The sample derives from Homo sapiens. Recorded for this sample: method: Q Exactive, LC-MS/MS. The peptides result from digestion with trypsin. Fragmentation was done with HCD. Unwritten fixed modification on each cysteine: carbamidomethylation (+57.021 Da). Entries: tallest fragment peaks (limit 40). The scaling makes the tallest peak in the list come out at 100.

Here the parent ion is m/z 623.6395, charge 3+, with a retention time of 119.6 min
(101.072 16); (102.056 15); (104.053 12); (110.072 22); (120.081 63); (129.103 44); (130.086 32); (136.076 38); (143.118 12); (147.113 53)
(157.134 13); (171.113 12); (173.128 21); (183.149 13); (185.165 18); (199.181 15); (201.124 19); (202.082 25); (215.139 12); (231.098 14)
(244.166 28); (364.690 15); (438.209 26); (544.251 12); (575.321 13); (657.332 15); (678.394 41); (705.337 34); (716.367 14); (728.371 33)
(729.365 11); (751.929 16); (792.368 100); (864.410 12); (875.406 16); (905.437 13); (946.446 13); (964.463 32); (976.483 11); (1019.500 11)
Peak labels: 147.113 is y1 | 705.337 is y6 | 792.368 is y7 | 905.437 is y8 | 976.483 is y9 | 964.463 is b8 | 129.103 is y1-H2O | 130.086 is y1-NH3 | 544.251 is b4-H2O | 657.332 is b5-H2O | 728.371 is b6-H2O | 729.365 is b6-NH3 | 364.690 is b6-H2O 2+ | 875.406 is b7-H2O | 438.209 is b7-H2O 2+ | 946.446 is b8-H2O | 102.056 is a1 | 231.098 is a2 | 173.128 is int LS-CO | 201.124 is int LS | 101.072 is immonium Q | 104.053 is immonium M | 120.081 is immonium F
Peptide call: EEFRLAM(ox)ALSGCQNVK
Conf.: fairly confident
Competing matches: none found
Modified residues: oxidation on M7
Elemental formula: C78H129N23O26S2
Theoretical neutral mass: 1867.8921 Da
Cleavages seen: 5 of 15
Organism: Homo sapiens
Measured neutral mass: 1867.897 Da
Order taken from the database: E1-M7, G11-V15